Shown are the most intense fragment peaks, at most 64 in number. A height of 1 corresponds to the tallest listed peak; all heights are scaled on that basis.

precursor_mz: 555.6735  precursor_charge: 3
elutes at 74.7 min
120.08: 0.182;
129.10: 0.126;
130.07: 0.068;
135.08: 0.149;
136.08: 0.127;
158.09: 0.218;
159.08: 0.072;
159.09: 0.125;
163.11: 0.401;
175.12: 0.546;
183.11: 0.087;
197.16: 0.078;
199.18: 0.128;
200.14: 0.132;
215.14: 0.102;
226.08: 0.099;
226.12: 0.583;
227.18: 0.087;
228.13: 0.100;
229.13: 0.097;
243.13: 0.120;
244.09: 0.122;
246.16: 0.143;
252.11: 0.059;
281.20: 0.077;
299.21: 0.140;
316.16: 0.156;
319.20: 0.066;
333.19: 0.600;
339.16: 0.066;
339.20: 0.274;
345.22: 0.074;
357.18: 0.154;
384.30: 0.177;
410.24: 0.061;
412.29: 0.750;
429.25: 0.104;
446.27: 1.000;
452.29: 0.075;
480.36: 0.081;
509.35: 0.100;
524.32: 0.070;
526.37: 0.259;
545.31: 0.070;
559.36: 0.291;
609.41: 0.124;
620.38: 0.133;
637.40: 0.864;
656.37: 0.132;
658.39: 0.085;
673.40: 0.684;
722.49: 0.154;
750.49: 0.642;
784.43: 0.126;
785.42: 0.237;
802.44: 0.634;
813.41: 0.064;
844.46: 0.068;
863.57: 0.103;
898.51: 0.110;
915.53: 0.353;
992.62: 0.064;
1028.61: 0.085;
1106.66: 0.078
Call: KGLLPQILENLLSAR
Confidence: 99%
Chemical formula: C75H133N21O21
Calculated mass: 1663.9985 Da
Error: +0.1 ppm
Share of listed intensity explained: 82%
Backbone bonds with an ion: 11 of 14
Protein: DNA polymerase delta catalytic subunit (POLD1, P28340)
Residues: 653-667
Organism: Homo sapiens
Precursor neutral mass: 1663.999 Da
Residues the ladder does not order: K1-L3, P5-Q6
Peak labels: y1 = 175.12, y2 = 246.16, y3 = 333.19, y4 = 446.27, y5 = 559.36, y6 = 673.40, y7 = 802.44, y8 = 915.53, y9 = 1028.61, b3 = 299.21, b4 = 412.29, b6 = 637.40, b6^2 = 319.20, b7 = 750.49, b8 = 863.57, b9 = 992.62, b10 = 1106.66, y1-NH3 = 158.09, y2-NH3 = 229.13, y3-NH3 = 316.16, y4-NH3 = 429.25, y6-NH3 = 656.37, y7-H2O = 784.43, y7-NH3 = 785.42, y8-NH3 = 898.51, b3-H2O = 281.20, b6-NH3 = 620.38, a4 = 384.30, a6 = 609.41, a7 = 722.49, internal-SA = 159.08, internal-LL-CO = 199.18, internal-NL-CO = 200.14, internal-LE-CO = 215.14, internal-EN-H2O = 226.08, internal-PQ = 226.12, internal-LL = 227.18, internal-NL = 228.13, internal-LE = 243.13, internal-EN = 244.09, internal-LEN-H2O = 339.16, internal-LPQ = 339.20, internal-LEN = 357.18, internal-LLPQ = 452.29

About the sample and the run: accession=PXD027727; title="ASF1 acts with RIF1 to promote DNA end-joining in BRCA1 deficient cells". Sample: Homo sapiens. Sample conditions: strain: HEK293T; material: cells; genotype: overexpression of SFB-tagged ASF1A; treatment: bait: SFB-ASF1A; extract: tandem affinity purification. The digest was prepared with trypsin. Instrument: Q Exactive HF, HCD.